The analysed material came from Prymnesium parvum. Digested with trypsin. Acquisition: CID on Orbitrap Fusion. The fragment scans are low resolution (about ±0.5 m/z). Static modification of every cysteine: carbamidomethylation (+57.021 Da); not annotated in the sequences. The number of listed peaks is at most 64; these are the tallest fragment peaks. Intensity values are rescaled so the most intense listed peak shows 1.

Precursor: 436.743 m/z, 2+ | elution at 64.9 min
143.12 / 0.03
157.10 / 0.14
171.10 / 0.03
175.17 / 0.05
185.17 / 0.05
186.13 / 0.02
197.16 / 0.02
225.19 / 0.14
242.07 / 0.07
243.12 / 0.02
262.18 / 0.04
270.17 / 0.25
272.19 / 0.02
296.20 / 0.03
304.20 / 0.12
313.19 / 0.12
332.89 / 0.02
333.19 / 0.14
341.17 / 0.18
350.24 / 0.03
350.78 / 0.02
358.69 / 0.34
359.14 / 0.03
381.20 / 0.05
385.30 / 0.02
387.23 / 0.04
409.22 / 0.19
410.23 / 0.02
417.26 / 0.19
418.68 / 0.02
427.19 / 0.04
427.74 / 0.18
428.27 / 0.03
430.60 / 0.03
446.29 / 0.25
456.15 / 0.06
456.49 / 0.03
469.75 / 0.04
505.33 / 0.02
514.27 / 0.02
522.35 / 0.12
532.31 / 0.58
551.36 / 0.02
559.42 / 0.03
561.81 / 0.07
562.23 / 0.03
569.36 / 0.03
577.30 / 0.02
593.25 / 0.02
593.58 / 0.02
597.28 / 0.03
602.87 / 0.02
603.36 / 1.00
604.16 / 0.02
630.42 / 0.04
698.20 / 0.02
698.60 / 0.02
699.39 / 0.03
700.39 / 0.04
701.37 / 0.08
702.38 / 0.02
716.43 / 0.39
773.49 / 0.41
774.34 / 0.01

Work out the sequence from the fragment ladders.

The precursor ion (m/z 436.743, charge 2+) has a neutral mass of 871.471 Da.

y series (read from the C-terminus; start 19.018, water plus a proton):
y1 175.17: +156.15 = R
y2 304.20: +129.03 = E
y3 417.26: +113.06 = L/I
y4 532.31: +115.05 = D
y5 603.36: +71.05 = A
y6 716.43: +113.07 = L/I
y7 773.49: +57.06 = G
Remaining mass between the last y ion and MH+: 98.99 = V

b series from the N-terminal end, starting value H+ (1.007):
b ion 157.10: +156.09 = a gap that could be R, or G + V
b ion 270.17: +113.07 = L/I
b ion 341.17: +71.00 = A
b ion 569.36: +228.19 = a gap that could be D + L/I, or E + V, or M + P, or N + N
Subtract the last b ion from the whole peptide (MH+, less water): 285.11 = a gap that could be E + R, or V + W

The matched sequence, VGLADLER, has a theoretical mass of 871.476 Da. Caveat: nothing in these steps tells L from I.

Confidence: high, 99%
Marked peaks: 157.10 (b2) | 175.17 (y1) | 270.17 (b3) | 304.20 (y2) | 341.17 (b4) | 358.69 (y6(2+)) | 387.23 (y7(2+)) | 417.26 (y3) | 427.74 (precursor-H2O(2+)) | 532.31 (y4) | 569.36 (b6) | 603.36 (y5) | 699.39 (y6-NH3) | 716.43 (y6) | 773.49 (y7) | 774.34 (y7+i)